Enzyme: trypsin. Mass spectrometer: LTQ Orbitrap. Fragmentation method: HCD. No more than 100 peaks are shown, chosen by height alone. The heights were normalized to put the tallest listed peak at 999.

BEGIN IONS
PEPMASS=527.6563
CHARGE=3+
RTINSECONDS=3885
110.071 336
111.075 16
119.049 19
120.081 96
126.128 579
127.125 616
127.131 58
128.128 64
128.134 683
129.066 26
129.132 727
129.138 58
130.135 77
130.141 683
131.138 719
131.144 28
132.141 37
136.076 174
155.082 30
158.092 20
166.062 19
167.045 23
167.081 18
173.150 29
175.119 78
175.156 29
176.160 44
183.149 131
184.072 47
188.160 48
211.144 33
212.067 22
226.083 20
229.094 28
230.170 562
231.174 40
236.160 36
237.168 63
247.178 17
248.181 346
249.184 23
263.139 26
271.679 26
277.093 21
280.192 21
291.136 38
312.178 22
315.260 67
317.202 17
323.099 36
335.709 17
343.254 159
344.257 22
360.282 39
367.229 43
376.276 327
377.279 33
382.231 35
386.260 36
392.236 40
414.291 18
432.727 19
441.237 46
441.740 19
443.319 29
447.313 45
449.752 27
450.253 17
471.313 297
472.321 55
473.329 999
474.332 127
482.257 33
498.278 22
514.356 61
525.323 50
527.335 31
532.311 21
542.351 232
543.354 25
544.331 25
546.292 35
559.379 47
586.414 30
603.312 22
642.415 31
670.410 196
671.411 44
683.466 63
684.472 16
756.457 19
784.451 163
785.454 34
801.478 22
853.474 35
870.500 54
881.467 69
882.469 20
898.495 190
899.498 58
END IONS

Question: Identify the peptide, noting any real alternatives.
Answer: [TMT6plex]-LQAQNNPLPK[TMT6plex]
Probability: 0.99
Lower-ranked matches: nothing close

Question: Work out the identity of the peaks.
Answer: 126.128 -> tag reporter; 127.125 -> tag reporter; 127.131 -> tag reporter; 128.128 -> tag reporter; 128.134 -> tag reporter; 129.132 -> tag reporter; 129.138 -> tag reporter; 130.135 -> tag reporter; 130.141 -> tag reporter; 131.138 -> tag reporter; 131.144 -> tag reporter; 132.141 -> tag reporter isotope; 183.149 -> int(PL-CO); 211.144 -> int(PL); 229.094 -> int(NN); 230.170 -> intact tag; 231.174 -> intact tag isotope; 237.168 -> y2++; 315.260 -> a1; 343.254 -> b1; 344.257 -> b1 isotope; 376.276 -> y1; 377.279 -> y1 isotope; 443.319 -> a2; 471.313 -> b2; 472.321 -> b2 isotope; 473.329 -> y2; 474.332 -> y2 isotope; 514.356 -> a3; 525.323 -> b3-NH3; 542.351 -> b3; 543.354 -> b3 isotope; 586.414 -> y3; 642.415 -> a4; 670.410 -> b4; 671.411 -> b4 isotope; 683.466 -> y4; 684.472 -> y4 isotope; 756.457 -> a5; 784.451 -> b5; 785.454 -> b5 isotope; 870.500 -> a6; 881.467 -> b6-NH3; 882.469 -> b6-NH3 isotope; 898.495 -> b6; 899.498 -> b6 isotope

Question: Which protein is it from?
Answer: Mitochondrial glutathione transporter SLC25A40 (SLC25A40, Q8TBP6), residues 43 to 52.